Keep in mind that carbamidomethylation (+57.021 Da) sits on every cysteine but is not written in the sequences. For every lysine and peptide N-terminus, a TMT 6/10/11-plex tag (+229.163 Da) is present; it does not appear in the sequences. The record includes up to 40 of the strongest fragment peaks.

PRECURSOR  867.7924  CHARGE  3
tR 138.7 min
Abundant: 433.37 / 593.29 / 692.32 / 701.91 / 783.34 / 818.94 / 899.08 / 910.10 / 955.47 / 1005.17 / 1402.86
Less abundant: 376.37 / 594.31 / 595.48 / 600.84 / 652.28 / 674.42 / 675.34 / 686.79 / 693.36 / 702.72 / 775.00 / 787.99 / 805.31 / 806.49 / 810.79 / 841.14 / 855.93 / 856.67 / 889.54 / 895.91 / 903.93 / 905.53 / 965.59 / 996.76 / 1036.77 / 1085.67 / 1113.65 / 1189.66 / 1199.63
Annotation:
y1 +K 376.37
y2 +G 433.37
y3 +C 593.29
y4 +V 692.32
y6 +CL 965.59
y8 +YA 1199.63
b4 675.34
b6 +TL 889.54
b9 +SNV 1189.66
b10²⁺ +N 652.28
b11 +V 1402.86
b11²⁺ 701.91
b12²⁺ +Y 783.34
b13²⁺ +A 818.94
b14²⁺ +C 899.08
b15²⁺ +L 955.47
b16²⁺ +V 1005.17
b18²⁺ +CG 1113.65
y4-H2O 674.42
y3+i 594.31
y4+i 693.36
Leading candidate: VCSVTLSNVNVYACLVCGK
Confidence: 0.99
Modified residues: only the fixed ones | Source protein: Spindle pole body protein - Sad1p (PAPYR_6251, A0ABQ8UN08) | Position in protein: 60-78 | Species: Paratrimastix pyriformis | Neutral mass: 2600.355 Da | Order not fixed by the main ion series: V1-V4, T5-L6, S7-V9

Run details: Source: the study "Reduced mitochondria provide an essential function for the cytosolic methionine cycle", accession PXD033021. Sample organism: Paratrimastix pyriformis. Protease for the digest: trypsin. The instrument was Orbitrap Fusion, and the fragmentation method was CID. Fragments were measured at unit resolution, so match them within 0.5 m/z.